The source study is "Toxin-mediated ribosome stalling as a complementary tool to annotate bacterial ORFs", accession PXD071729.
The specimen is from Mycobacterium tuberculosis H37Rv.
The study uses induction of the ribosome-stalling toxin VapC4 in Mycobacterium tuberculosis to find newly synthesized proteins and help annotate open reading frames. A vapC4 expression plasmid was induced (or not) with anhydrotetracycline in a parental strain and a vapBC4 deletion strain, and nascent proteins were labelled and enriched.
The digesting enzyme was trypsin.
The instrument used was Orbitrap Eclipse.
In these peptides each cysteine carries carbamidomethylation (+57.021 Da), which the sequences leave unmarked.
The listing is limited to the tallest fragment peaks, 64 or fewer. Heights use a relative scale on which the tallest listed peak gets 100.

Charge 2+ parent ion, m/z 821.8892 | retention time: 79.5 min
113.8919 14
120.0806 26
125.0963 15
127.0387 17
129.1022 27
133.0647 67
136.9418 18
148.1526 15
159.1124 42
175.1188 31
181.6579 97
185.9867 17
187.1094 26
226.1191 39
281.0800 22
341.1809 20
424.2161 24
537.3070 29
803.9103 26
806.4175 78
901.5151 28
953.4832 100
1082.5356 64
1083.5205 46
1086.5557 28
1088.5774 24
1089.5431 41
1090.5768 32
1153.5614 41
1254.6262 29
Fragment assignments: y1+ = 175.12; y8+ = 806.42; y9+ = 953.48; y10+ = 1082.54; y11+ = 1153.56; y12+ = 1254.63; b2+ = 187.11; a2+ = 159.11; immonium F = 120.08
Plausible peptides:
* SVSDTAEFGGYLSGPR, probability 90%
Elemental formula: C71H107N19O26 | Explained intensity: 40% | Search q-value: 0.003 | Protein: Ketol-acid reductoisomerase (NADP(+)) (ilvC, P9WKJ7) | Position in protein: 251-266 | Order not fixed by the main ion series: S1-V2, S3-D4, G9-P15